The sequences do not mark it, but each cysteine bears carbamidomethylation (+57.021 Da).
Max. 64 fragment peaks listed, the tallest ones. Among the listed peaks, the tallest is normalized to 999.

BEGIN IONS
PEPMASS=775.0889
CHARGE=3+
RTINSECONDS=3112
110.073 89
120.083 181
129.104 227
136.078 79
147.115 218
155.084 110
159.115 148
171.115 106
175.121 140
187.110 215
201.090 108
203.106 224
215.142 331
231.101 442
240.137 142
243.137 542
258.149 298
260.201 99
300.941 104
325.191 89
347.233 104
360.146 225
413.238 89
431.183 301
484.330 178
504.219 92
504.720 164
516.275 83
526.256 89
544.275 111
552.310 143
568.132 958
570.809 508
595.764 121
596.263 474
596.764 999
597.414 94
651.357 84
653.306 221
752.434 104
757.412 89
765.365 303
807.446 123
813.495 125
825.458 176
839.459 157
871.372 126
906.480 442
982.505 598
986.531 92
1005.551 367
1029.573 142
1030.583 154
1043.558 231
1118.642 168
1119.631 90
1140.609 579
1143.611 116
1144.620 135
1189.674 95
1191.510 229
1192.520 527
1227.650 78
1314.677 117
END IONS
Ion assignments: {"1140.609": "y10", "570.809": "y10^2", "258.149": "b2", "1043.558": "y9", "129.104": "y1-H2O", "147.115": "y1", "120.083": "F immonium", "825.458": "b9", "839.459": "y7", "552.310": "y4", "240.137": "b2-H2O", "807.446": "b9-H2O", "1314.677": "y12", "752.434": "y6", "986.531": "y8", "325.191": "PGAV internal", "651.357": "b7-H2O", "136.078": "Y immonium", "1227.650": "y11"}
Sequence: EKSPGAVVGIASSPGFSSIYIEK
Confidence: 90%
Backbone bonds with an ion: 11 of 22 | Stretches of unproven order: E1-K2, S3-G9, I10-A11, S18-I19, Y20-E22
Probably co-isolated: TEEALVNQDAFALK (2+), giving b2 231.101, y2 260.201, b3 360.146, b4 431.183, y8 906.480, y9 1005.551, y10 1118.642, y11 1189.674

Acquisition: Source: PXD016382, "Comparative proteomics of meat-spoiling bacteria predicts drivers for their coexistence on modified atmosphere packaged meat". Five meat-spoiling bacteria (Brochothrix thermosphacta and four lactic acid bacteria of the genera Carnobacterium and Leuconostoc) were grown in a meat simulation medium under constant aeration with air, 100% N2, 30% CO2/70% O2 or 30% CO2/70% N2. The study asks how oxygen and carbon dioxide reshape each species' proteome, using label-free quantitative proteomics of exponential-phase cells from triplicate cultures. Sample conditions: material: bacterial cells; medium: meat simulation medium; time: exponential growth phase. Protein digestion was performed with trypsin. Spectra were recorded on Q Exactive HF-X using HCD fragmentation.